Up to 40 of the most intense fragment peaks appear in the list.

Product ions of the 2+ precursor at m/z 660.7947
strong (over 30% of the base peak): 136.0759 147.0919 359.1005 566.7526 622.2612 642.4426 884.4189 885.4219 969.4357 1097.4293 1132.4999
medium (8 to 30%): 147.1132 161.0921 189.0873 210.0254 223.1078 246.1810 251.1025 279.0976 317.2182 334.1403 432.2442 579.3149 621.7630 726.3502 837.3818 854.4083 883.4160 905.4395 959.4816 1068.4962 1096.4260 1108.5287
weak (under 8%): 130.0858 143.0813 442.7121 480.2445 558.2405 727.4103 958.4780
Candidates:
- TSYDQM(ox)FDAVK [0.99]
Mods: oxidation on M6
Elemental formula: C57H85N13O21S
Monoisotopic mass: 1319.5704 Da
Mass error: +3.4 ppm
Backbone bonds with an ion: 9 of 10
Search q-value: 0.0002
Measured neutral mass: 1319.575 Da
Peak labels:
| m/z | ion |
|---|---|
| 130.09 | y1-NH3 |
| 136.08 | imm. Y |
| 147.11 | y1 |
| 161.09 | a2 |
| 189.09 | b2 |
| 246.18 | y2 |
| 317.22 | y3 |
| 334.14 | b3-H2O |
| 432.24 | y4 |
| 558.24 | y9-NH3 2+ |
| 566.75 | y9 2+ |
| 579.31 | y5 |
| 726.35 | y6 |
| 837.38 | y7-NH3 |
| 854.41 | y7 |
| 905.44 | y8-CH4SO |
| 969.44 | y8 |
| 1068.50 | y9-CH4SO |
| 1132.50 | y9 |

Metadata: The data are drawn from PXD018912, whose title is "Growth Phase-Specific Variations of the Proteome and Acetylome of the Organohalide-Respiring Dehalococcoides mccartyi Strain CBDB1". The sample is from Dehalococcoides mccartyi CBDB1. Sample conditions: strain: CBDB1; material: cells; medium: carbonate-buffered synthetic medium with acetate, hydrogen and 1,2,3-trichlorobenzene. Peptides were produced with trypsin as the protease.